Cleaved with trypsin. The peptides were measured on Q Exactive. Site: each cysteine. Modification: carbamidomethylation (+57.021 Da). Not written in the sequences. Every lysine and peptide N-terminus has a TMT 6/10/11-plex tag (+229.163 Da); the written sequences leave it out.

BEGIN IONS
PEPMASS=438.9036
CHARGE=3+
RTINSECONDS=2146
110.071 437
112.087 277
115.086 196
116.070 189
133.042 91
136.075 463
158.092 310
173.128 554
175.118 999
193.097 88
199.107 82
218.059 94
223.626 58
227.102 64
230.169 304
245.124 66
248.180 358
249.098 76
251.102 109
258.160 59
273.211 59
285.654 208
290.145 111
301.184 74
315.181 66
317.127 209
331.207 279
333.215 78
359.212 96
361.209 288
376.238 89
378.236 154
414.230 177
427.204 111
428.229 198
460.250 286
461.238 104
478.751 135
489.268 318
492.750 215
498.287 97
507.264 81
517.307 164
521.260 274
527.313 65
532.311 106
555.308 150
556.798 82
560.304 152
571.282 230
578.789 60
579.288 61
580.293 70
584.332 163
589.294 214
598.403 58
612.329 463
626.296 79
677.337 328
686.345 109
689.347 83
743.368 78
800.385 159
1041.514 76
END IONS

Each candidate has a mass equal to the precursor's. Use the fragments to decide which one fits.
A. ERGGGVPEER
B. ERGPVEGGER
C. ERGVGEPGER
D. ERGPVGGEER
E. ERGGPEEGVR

Answer: E
Matched b and y ions per candidate: 8 for A, 6 for B, 6 for C, 6 for D and 15 for E.

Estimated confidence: very high
Peaks accounted for:
| m/z | ion |
|---|---|
| 112.087 | imm R-NH3 |
| 158.092 | y1-NH3 |
| 175.118 | y1 |
| 230.169 | cleaved tag |
| 258.160 | b2(2+) |
| 315.181 | b4(2+) |
| 331.207 | y3 |
| 359.212 | b1 |
| 428.229 | b6(2+) |
| 460.250 | y4 |
| 478.751 | y9(2+) |
| 492.750 | b7(2+) |
| 498.287 | b2-NH3 |
| 521.260 | b8(2+) |
| 555.308 | b3-NH3 |
| 571.282 | y5-H2O |
| 589.294 | y5 |
| 612.329 | b4-NH3 |
| 686.345 | y6 |
| 743.368 | y7 |
| 800.385 | y8 |
| 1041.514 | b8 |
Likely co-fragmented peptide: MQAEAQHDR (3+), giving y2 290.145, y3 427.204, b2 489.268, b3 560.304, y5 626.296, b4 689.347